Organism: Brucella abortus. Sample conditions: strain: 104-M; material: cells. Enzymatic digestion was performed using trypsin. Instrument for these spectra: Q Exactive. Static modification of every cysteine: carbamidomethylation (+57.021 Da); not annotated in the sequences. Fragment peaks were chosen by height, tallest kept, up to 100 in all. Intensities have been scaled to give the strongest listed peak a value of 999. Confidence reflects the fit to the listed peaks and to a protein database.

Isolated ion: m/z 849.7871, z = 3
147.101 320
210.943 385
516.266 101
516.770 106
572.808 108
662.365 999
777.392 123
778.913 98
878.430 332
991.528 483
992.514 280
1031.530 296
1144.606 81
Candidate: FPQLFQAQALAGANVITDPAAFTR (prob. 0.90)
Modifications: none
Precursor error: +4.4 ppm
Share of listed intensity explained: 62%
Bond coverage: 6 of 23
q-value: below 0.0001
Taxon: Brucella abortus
Neutral mass: 2546.339 Da
Interpreted peaks: y6 (662.37); y7 (777.39); y8 (878.43); y9 (991.53); b9 (1031.53); b10 (1144.61)